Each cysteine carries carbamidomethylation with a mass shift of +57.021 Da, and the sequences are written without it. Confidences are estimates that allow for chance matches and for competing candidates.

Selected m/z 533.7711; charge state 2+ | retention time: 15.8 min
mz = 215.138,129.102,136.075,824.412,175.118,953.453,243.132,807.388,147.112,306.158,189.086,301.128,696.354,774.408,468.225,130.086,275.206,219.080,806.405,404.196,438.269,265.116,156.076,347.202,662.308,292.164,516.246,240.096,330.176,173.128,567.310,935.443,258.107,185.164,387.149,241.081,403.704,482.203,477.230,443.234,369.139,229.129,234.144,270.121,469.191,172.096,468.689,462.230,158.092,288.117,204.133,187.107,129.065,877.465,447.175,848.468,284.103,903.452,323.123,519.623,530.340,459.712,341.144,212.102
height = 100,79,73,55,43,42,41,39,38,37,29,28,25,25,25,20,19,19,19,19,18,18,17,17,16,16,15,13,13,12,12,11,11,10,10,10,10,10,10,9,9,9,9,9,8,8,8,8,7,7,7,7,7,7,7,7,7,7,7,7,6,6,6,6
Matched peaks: 147.112 (y1), 275.206 (y2), 438.269 (y3), 567.310 (y4), 696.354 (y5), 824.412 (y6), 953.453 (y7), 477.230 (y7(2+)), 243.132 (b2), 129.102 (y1-H2O), 130.086 (y1-NH3), 806.405 (y6-H2O), 807.388 (y6-NH3), 403.704 (y6-H2O(2+)), 404.196 (y6-NH3(2+)), 935.443 (y7-H2O), 468.225 (y7-H2O(2+)), 215.138 (a2), 240.096 (internal EQ-H2O), 258.107 (internal EQ), 292.164 (internal YK), 369.139 (internal EQE-H2O), 387.149 (internal EQE), 136.075 (immonium Y)
Suggested sequence: LEQEEYKK
Estimated confidence: confident, 99%
Also possible: none close
Elemental formula: C47H75N11O17 | Theoretical neutral mass: 1065.5342 Da | Precursor error: -6.2 ppm | Explained intensity: 59% | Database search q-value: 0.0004 | Residues whose order the peaks leave open: none

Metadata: The sample analysed here came from Mus musculus. The sample: strain: C57BL/6J; material: quadriceps muscle; extract: multiplexed kinase inhibitor bead enrichment. Protease for the digest: trypsin. Spectra were acquired by HCD fragmentation; the instrument was Q Exactive HF.